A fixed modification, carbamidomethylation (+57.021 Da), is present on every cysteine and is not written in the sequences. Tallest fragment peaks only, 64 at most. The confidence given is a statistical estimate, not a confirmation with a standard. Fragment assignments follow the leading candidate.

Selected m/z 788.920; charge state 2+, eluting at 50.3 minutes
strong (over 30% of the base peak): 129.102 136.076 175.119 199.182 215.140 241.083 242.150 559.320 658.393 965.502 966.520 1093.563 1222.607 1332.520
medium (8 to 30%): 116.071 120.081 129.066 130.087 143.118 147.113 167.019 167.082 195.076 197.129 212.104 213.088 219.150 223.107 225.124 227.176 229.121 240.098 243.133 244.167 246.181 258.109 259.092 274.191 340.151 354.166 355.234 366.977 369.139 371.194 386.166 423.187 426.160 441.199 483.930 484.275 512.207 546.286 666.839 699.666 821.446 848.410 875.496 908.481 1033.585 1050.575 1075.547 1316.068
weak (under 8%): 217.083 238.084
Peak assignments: y1 +R 175.119 | y2 +V 274.191 | y5 +GEV 559.320 | y6 +V 658.393 | y7 +Y 821.446 | y8 +S 908.481 | y9 +G 965.502 | y10 +Q 1093.563 | y11 +E 1222.607 | b2 +LL 227.176 | b3 +Q 355.234 | b4 +E 484.275 | b10 1075.547 | y12-H2O^2 666.839 | a2 199.182 | internal QE-H2O 240.098 | internal LQ 242.150 | internal QE 258.109 | internal LQE 371.194 | internal QEQ 386.166 | Y immonium 136.076
Putative peptide: LLQEQGSYVGEVVR
Assignment confidence: 99%
Calculated monoisotopic mass: 1575.8257 Da
Matched intensity: 51%
Cleavages seen: 11 of 13
Protein: 26S proteasome regulatory subunit 8 (PSMC5, P62195)
Position in protein: 65-78
Taxon: Homo sapiens
Residues whose order the peaks leave open: E11-V12

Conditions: Organism: Homo sapiens. Acquired with HCD fragmentation.